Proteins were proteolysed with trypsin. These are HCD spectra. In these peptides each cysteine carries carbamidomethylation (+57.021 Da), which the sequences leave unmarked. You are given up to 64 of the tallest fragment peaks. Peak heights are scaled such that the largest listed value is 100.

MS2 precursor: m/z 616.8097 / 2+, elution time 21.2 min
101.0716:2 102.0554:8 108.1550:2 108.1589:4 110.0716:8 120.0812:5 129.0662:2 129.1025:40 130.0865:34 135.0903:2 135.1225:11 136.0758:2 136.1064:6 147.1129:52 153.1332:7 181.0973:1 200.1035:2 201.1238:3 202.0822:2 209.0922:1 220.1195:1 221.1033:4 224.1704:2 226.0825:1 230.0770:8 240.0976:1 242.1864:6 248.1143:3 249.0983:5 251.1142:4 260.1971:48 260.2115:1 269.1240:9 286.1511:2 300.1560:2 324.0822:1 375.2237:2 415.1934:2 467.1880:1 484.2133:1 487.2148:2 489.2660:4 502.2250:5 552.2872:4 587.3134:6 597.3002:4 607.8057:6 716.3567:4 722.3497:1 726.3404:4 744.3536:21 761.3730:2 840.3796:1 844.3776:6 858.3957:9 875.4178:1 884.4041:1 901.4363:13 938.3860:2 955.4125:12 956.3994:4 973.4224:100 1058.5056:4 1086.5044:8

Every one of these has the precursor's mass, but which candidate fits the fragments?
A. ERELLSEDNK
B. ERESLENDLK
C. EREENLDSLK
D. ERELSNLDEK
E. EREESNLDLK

Answer: B
Counting the matched b and y ions gives 5 for A, 13 for B, 8 for C, 5 for D and 10 for E.

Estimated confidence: firm, 99%
Annotation: 973.4224: b8; 147.1129: y1; 260.1971: y2; 129.1025: y1-H2O; 130.0865: y1-NH3; 744.3536: b6; 955.4125: b8-H2O; 269.1240: b2-NH3; 858.3957: b7; 1086.5044: b9; 230.0770: int. ND; 102.0554: a1; 607.8057: precursor-H2O^2; 242.1864: y2-H2O; 502.2250: b4; 716.3567: a6; 726.3404: b6-H2O; 552.2872: y9^2; 1058.5056: a9; 489.2660: y4; 597.3002: b5-H2O; 956.3994: b8-NH3; 201.1238: int. SL; 286.1511: b2; 202.0822: int. ND-CO; 375.2237: y3; 415.1934: b3; 487.2148: b8^2; 840.3796: b7-H2O; 484.2133: b4-H2O